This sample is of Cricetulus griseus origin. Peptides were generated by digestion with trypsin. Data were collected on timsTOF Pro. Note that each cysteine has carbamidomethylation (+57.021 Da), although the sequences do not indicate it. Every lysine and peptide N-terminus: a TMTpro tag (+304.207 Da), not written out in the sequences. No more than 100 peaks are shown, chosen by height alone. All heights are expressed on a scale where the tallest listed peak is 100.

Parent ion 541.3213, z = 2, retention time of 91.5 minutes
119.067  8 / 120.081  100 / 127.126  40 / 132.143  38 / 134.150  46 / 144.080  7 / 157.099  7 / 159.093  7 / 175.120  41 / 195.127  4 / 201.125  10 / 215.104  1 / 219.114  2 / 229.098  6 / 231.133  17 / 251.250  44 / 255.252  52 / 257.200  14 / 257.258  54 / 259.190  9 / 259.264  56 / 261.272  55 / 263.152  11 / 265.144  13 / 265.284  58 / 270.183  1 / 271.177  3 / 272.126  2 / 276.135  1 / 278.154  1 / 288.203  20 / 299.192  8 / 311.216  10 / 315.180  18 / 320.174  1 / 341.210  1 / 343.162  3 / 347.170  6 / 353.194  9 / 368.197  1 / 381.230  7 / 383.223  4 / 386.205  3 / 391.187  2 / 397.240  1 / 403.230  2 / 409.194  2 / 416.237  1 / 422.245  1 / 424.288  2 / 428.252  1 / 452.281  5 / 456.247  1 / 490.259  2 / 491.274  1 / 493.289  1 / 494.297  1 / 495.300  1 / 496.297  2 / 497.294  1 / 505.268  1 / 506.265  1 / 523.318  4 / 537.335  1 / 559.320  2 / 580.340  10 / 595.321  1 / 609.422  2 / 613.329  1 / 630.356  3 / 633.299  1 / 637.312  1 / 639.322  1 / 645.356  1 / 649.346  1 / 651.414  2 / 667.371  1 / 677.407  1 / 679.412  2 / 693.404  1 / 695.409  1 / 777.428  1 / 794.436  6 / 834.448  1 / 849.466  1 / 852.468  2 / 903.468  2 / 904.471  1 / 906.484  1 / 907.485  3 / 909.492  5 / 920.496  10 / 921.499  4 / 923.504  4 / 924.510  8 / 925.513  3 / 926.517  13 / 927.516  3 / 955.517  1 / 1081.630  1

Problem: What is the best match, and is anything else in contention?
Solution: FAGVDIR
Assignment confidence: 99%

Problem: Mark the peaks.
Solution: 120.081 Imm-F | 127.126 tag reporter | 132.143 tag reporter | 134.150 tag reporter | 175.120 y(1) | 271.177 y(2)-NH3 | 272.126 int(GVD) | 288.203 y(2) | 343.162 int(AGVD) | 386.205 y(3)-NH3 | 403.230 y(3) | 424.288 a(1) | 452.281 b(1) | 523.318 b(2) | 559.320 y(5) | 580.340 b(3) | 613.329 y(6)-NH3 | 630.356 y(6) | 651.414 a(4) | 679.412 b(4) | 794.436 b(5) | 1081.630 prec

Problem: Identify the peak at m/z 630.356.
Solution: m/z 630.356 is assigned as y(6), that is, the last 6 residues (AGVDIR), charge 1+.

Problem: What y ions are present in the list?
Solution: y1, y2, y3, y5 and y6.

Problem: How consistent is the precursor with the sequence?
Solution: The deviation from the calculated m/z of 541.3199 is +2.6 ppm.

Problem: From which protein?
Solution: Small ribosomal subunit protein uS9 (H671_21736, A0A061HWF5), residues 63 to 69; the same sequence is also encoded elsewhere (other genes: 2).